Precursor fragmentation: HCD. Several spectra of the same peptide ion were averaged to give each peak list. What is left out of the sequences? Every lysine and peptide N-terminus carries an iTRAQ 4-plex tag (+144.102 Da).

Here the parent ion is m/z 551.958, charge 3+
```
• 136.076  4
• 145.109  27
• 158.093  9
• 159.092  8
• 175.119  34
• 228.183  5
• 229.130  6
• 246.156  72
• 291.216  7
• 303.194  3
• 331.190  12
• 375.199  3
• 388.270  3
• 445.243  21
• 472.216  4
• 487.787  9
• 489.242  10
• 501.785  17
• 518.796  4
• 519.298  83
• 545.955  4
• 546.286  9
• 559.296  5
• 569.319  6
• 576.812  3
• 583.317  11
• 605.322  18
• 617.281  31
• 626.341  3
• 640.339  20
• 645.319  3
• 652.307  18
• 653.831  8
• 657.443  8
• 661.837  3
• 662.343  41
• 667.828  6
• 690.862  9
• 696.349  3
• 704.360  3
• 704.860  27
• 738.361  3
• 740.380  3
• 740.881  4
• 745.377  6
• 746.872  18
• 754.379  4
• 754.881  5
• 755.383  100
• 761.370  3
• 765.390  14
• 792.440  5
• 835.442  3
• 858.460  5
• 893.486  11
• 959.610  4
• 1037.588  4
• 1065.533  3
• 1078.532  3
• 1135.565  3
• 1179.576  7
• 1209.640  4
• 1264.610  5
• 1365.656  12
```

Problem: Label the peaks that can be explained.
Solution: 175.119 y1 | 246.156 y2 | 375.199 y3 | 489.242 y4 | 652.307 y5 | 765.390 y6 | 1037.588 y7 | 519.298 y7++ | 576.812 y8++ | 1209.640 y9 | 605.322 y9++ | 662.343 y10++ | 331.190 b1 | 617.281 b4 | 501.785 b6++ | 583.317 b7++ | 640.339 b8++ | 704.860 b9++ | 740.380 b10++ | 158.093 y1-NH3 | 229.130 y2-NH3 | 472.216 y4-NH3 | 653.831 y10-NH3++ | 696.349 b9-NH3++ | 303.194 a1 | 545.955 p-H2O+++ | 546.286 p-NH3+++ | 559.296 int NGDK | 136.076 Imm-Y | 159.092 Imm-W | 145.109 intact tag | 740.881 b10++ iso1

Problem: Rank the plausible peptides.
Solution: WNGDKLYNEAR
Confidence: secure
Next best: nothing close

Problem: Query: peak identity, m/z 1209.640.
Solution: m/z 1209.640: y9, the last 9 residues (GDKLYNEAR), charge 1+.

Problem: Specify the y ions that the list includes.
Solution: y1, y2, y3, y4, y5, y6, y7, y8, y9 and y10.